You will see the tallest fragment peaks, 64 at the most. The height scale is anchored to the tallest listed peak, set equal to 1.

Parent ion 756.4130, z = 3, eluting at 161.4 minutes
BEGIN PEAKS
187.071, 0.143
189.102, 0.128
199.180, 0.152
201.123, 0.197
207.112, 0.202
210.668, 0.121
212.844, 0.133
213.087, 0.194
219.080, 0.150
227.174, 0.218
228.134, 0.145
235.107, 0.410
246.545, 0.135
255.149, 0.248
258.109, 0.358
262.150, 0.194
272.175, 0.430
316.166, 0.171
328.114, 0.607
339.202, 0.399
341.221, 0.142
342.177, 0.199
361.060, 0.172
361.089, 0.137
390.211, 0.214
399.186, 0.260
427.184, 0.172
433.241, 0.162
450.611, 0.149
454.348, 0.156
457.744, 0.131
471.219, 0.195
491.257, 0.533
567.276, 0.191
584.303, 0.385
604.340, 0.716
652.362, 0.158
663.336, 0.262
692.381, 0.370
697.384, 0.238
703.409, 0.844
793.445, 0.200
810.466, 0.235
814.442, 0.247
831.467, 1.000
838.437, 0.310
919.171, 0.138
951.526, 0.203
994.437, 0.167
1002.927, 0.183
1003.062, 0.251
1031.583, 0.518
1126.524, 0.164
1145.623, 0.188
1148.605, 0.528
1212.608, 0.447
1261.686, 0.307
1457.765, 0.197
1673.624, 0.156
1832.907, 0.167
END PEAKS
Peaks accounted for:
262.150,y_2 +SR
390.211,y_3 +Q
491.257,y_4 +T
604.340,y_5 +L
703.409,y_6 +V
831.467,y_7 +Q
1031.583,y_9 +SI
1457.765,y_13
227.174,b_2 +LI
584.303,b_5 +ENN
697.384,b_6 +L
810.466,b_7 +I
814.442,y_7-NH3
567.276,b_5-NH3
793.445,b_7-NH3
199.180,a_2
328.114,PDD internal
341.221,NLI internal
342.177,NNL internal
427.184,PDDV internal
471.219,IENN internal
Putative peptide: LIENNLIPDDVSIQVLTQSR
Confidence: 0.99
Chemical formula: C98H167N27O34
Backbone bonds with an ion: 11 of 19

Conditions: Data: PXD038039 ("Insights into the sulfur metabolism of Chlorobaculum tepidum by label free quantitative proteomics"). The sample is from Chlorobaculum tepidum TLS. Enzyme used for proteolysis: trypsin. Fragmentation: HCD.